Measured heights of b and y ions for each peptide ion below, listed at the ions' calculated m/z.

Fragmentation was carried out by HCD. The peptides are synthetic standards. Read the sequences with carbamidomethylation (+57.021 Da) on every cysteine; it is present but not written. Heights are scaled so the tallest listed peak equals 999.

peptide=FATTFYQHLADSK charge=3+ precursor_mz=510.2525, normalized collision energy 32
1) 147.113 <407> y1
2) 219.113 <486> b2
3) 234.145 <999> y2
4) 320.160 <44> b3
5) 349.172 <113> y3
6) 420.209 <242> y4
7) 421.208 <34> b4
8) 481.241 <132> y8(2+)
9) 533.293 <222> y5
10) 554.775 <299> y9(2+)
11) 555.274 <156> b9(2+)
12) 605.299 <199> y10(2+)
13) 655.822 <200> y11(2+)
14) 670.352 <355> y6
15) 691.341 <84> y12(2+)
16) 798.410 <150> y7
17) 961.474 <336> y8
18) 1108.542 <184> y9
19) 1109.542 <82> b9
20) 1209.590 <38> y10

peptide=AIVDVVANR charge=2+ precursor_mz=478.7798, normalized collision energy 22
1) 175.119 <18> y1
2) 185.128 <533> b2
3) 279.672 <18> y5(2+)
4) 284.197 <126> b3
5) 289.162 <40> y2
6) 337.185 <12> y6(2+)
7) 360.199 <158> y3
8) 386.719 <197> y7(2+)
9) 399.224 <143> b4
10) 443.261 <17> y8(2+)
11) 459.267 <379> y4
12) 498.292 <130> b5
13) 558.336 <194> y5
14) 597.361 <37> b6
15) 668.398 <19> b7
16) 673.363 <639> y6
17) 772.431 <999> y7

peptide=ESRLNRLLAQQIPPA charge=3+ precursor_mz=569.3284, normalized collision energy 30
1) 187.108 <271> y2
2) 284.160 <978> y3
3) 373.183 <7> b3
4) 397.245 <4> y4
5) 491.793 <9> b8(2+)
6) 527.312 <26> b9(2+)
7) 591.341 <124> b10(2+)
8) 655.370 <806> b11(2+)
9) 711.912 <999> b12(2+)
10) 760.439 <18> b13(2+)

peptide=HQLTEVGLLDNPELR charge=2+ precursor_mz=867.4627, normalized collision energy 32
1) 175.119 <126> y1
2) 266.125 <807> b2
3) 288.203 <190> y2
4) 379.209 <183> b3
5) 480.257 <65> b4
6) 514.298 <173> y4
7) 609.299 <155> b5
8) 628.341 <707> y5
9) 708.367 <127> b6
10) 743.368 <144> y6
11) 765.389 <42> b7
12) 856.452 <189> y7
13) 878.473 <62> b8
14) 969.536 <105> y8
15) 991.557 <32> b9
16) 1026.558 <768> y9
17) 1106.584 <51> b10
18) 1125.626 <415> y10
19) 1220.627 <31> b11
20) 1254.669 <287> y11
21) 1355.717 <716> y12
22) 1468.801 <999> y13
23) 1559.806 <21> b14
24) 1596.859 <210> y14

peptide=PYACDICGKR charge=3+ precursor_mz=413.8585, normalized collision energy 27
1) 175.119 <184> y1
2) 180.621 <9> y3(2+)
3) 260.637 <144> y4(2+)
4) 261.123 <164> b2
5) 303.214 <15> y2
6) 317.179 <365> y5(2+)
7) 332.160 <111> b3
8) 360.235 <421> y3
9) 374.692 <50> y6(2+)
10) 454.707 <485> y7(2+)
11) 490.226 <999> y8(2+)
12) 492.191 <71> b4
13) 520.266 <973> y4
14) 571.758 <888> y9(2+)
15) 607.218 <575> b5
16) 633.350 <184> y5
17) 720.302 <38> b6
18) 748.377 <347> y6
19) 908.408 <270> y7
20) 979.445 <59> y8

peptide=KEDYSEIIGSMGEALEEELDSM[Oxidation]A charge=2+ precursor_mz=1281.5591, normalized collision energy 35
1) 237.090 <727> y2
2) 324.122 <636> y3
3) 373.172 <216> b3
4) 439.149 <209> y4
5) 536.235 <118> b4
6) 552.233 <232> y5
7) 623.267 <131> b5
8) 681.276 <71> y6
9) 720.322 <64> b13(2+)
10) 752.310 <465> b6
11) 755.840 <72> b14(2+)
12) 810.319 <65> y7
13) 865.394 <999> b7
14) 939.361 <42> y8
15) 978.478 <779> b8
16) 1035.499 <100> b9
17) 1122.531 <187> b10
18) 1253.572 <108> b11
19) 1310.593 <40> b12
20) 1439.636 <39> b13

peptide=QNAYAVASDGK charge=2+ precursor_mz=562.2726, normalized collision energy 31
1) 147.113 <55> y1
2) 204.134 <389> y2
3) 243.109 <216> b2
4) 314.146 <176> b3
5) 319.161 <151> y3
6) 405.703 <29> y8(2+)
7) 406.193 <327> y4
8) 477.230 <825> y5
9) 548.246 <22> b5
10) 576.299 <683> y6
11) 647.336 <999> y7
12) 810.399 <493> y8
13) 881.436 <406> y9
14) 977.432 <22> b10
15) 995.479 <105> y10